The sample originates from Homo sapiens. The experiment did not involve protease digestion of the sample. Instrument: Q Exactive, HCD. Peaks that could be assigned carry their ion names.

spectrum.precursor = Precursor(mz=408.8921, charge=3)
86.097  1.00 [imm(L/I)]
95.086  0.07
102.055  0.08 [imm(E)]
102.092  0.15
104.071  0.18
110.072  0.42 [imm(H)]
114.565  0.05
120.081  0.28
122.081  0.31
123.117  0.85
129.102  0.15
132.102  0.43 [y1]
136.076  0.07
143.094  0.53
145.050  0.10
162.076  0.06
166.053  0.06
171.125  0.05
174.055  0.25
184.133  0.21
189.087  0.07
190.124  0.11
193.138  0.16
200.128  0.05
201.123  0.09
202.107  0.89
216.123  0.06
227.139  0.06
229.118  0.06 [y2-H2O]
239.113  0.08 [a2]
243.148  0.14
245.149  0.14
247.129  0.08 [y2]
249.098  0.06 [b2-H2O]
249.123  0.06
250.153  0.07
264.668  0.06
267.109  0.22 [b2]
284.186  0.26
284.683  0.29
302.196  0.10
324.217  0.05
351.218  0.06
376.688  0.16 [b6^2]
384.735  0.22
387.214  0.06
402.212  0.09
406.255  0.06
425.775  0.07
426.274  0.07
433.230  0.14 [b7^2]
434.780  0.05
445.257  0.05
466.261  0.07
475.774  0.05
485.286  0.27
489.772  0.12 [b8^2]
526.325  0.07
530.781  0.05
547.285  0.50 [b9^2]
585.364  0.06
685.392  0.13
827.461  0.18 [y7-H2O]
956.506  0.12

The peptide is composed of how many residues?
10 residues long.

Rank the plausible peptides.
HEIESRILDL
Chance of being right: 99%

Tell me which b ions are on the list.
b2, b6, b7, b8 and b9.

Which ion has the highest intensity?
You are looking at imm(L/I) at m/z 86.097, which corresponds to the immonium ion of leucine or isoleucine.

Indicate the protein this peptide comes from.
Signal transducer and activator of transcription 2 (STAT2, P52630), residues 143 to 152.